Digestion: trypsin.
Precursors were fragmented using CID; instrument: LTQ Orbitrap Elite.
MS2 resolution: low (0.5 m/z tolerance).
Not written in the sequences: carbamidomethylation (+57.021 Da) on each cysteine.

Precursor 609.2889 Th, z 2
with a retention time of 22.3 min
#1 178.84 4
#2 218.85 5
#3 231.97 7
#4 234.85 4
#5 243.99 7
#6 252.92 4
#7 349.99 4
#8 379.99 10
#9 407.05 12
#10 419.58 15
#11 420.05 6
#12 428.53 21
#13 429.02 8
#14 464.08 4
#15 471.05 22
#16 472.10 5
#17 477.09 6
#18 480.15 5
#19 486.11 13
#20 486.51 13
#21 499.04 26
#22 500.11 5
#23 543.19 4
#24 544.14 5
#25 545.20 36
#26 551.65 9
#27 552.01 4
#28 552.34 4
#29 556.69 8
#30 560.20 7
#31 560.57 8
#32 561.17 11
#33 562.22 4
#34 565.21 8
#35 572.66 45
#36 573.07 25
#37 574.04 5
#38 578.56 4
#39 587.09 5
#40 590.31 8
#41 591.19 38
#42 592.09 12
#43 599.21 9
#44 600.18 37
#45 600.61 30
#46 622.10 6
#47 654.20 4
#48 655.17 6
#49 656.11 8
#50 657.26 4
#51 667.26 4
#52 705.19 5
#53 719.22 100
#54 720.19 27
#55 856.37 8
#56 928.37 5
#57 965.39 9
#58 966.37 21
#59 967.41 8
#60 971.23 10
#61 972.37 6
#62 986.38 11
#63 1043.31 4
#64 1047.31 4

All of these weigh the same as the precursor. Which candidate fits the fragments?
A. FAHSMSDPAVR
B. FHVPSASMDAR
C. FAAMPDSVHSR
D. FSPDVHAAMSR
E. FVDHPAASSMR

Option E. The counts of b and y ions that match are 4 for A, 4 for B, 5 for C, 3 for D and 11 for E.

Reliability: almost certain, 99%
Fragment matches: 419.58 [y8-H2O²⁺], 428.53 [y8²⁺], 471.05 [a4], 480.15 [y4], 486.11 [y9²⁺], 499.04 [b4], 500.11 [b4 M+1], 600.18 [parent-H2O²⁺], 622.10 [y6], 667.26 [b6], 719.22 [y7], 856.37 [y8], 971.23 [y9], 972.37 [y9 M+1], 1043.31 [b10]